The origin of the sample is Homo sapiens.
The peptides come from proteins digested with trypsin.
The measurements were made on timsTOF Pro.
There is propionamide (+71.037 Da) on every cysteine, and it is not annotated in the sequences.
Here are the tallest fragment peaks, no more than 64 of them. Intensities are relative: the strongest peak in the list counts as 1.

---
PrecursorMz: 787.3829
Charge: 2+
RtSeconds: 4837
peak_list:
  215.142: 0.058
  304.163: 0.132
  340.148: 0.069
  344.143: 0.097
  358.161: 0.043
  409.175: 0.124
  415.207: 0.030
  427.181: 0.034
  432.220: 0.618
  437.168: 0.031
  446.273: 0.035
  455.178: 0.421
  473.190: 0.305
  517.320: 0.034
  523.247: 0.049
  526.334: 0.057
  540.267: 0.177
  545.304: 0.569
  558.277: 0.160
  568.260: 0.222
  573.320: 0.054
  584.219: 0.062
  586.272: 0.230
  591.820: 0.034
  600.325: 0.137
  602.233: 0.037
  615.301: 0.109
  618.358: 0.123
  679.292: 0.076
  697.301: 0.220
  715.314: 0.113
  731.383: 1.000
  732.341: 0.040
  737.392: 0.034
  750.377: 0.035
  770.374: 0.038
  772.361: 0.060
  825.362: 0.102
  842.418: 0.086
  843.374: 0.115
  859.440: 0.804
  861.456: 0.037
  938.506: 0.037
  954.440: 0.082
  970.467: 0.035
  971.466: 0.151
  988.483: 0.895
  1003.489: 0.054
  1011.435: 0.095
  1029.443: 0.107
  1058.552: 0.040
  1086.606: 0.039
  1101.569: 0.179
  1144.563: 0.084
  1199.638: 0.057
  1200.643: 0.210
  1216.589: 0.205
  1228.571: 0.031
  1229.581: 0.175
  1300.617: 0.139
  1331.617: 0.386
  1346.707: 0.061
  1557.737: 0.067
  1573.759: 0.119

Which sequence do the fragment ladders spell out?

Charge 2+ and m/z 787.3829 put the neutral mass of the precursor at 1572.751 Da.

The y series is read from the C-terminus and starts from water plus a proton (19.018):
y2 304.163: +285.145 = a gap that may be E + R, or V + W (this step gives no order)
y3 432.220: +128.057 = Q
y4 545.304: +113.084 = L/I
y5 731.383: +186.079 = W
y6 859.440: +128.057 = Q
y7 988.483: +129.043 = E
y8 1101.569: +113.086 = L/I
y9 1216.589: +115.020 = D
y10 1331.617: +115.028 = D
From the last y ion up to MH+: 242.14 = a gap that may be E + L/I, or K + N (this step gives no order)

The b series goes from the N-terminus, and its starting value is a proton (1.007):
b ion 358.161: +357.154 = a gap, left open
b ion 473.190: +115.029 = D
b ion 586.272: +113.082 = L/I
b ion 715.314: +129.042 = E
b ion 843.374: +128.060 = Q
b ion 1029.443: +186.069 = W

Sequence with mass gaps: {242.14}DDLEQWLQ{285.145}. I and L are not distinguished.

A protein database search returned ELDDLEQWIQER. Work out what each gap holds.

242.14: EL, 242.127 by calculation
285.145: ER, 285.144 by calculation
Total: 1572.742 Da calculated, 1572.751 Da from the precursor.

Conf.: very strong, 99%
Ion assignments:
y2	304.163
y3	432.220
y4	545.304
y5	731.383
y6	859.440
y7	988.483
y8	1101.569
y9	1216.589
y10	1331.617
b3	358.161
b4	473.190
b5	586.272
b6	715.314
b7	843.374
b8	1029.443
y6-NH3	842.418
y7-H2O	970.467
y7-NH3	971.466
b3-H2O	340.148
b4-H2O	455.178
b5-H2O	568.260
b6-H2O	697.301
b7-H2O	825.362
b8-H2O	1011.435
a2	215.142
a5	558.277
int(LDD)	344.143